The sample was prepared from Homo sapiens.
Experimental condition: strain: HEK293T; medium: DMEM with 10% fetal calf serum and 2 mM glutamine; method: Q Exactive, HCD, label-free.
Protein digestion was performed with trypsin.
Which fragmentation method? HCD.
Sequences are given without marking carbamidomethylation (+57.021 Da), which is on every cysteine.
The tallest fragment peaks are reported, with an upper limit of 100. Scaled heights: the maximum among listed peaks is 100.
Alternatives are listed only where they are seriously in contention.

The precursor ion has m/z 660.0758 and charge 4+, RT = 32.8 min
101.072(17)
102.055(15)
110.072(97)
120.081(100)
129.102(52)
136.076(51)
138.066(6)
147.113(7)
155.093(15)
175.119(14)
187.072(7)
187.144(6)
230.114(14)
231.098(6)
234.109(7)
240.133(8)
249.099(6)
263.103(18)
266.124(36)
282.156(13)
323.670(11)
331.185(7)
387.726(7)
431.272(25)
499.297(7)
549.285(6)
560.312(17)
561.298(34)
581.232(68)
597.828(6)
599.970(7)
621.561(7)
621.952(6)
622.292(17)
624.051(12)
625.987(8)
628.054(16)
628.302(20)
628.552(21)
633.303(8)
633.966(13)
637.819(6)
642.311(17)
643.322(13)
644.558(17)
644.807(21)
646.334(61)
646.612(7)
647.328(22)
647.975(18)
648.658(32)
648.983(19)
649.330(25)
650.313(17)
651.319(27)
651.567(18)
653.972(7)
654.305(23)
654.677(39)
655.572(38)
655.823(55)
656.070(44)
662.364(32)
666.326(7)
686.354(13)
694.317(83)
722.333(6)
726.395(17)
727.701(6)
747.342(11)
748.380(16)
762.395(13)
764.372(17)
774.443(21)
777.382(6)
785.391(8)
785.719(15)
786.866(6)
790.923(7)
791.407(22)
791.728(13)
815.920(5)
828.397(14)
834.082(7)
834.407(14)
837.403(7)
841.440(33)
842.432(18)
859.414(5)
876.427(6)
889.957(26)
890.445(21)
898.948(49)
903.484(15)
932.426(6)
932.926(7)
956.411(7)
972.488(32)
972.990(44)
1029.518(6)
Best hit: HQEGEIFDTEKEKYEITEQRK
Confidence: 0.99
Mods: none
Molecular formula: C114H177N31O41
Monoisotopic mass: 2636.2718 Da
Bond coverage: 16 of 20
Taxon: Homo sapiens
Assigned peaks: {"Imm-Q": 101.072, "Imm-E": 102.055, "Imm-H": 110.072, "Imm-F": 120.081, "y1-H2O+": 129.102, "Imm-Y": 136.076, "y1+": 147.113, "internal EG": 187.072, "internal TE": 231.098, "b2-NH3+": 249.099, "internal FD": 263.103, "b2+": 266.124, "y5++": 331.185, "y6++": 387.726, "y3+": 431.272, "y4+": 560.312, "y13+++": 561.298, "b5+": 581.232, "y9++": 597.828, "b15+++": 621.952, "y15+++": 648.658, "precursor-H2O++++": 655.572, "precursor-NH3++++": 655.823, "precursor-NH3++++ isotope": 656.070, "y16+++": 686.354, "b6+": 694.317, "b12++": 722.333, "y11++": 726.395, "y18+++": 748.380, "y6+": 774.443, "y12++": 790.923, "y20+++": 834.082, "y13++": 841.440, "y14-H2O++": 889.957, "y14-NH3++": 890.445, "y14++": 898.948, "y7+": 903.484, "b15++": 932.426, "b15++ isotope": 932.926, "b8+": 956.411, "y15++": 972.488, "y15++ isotope": 972.990}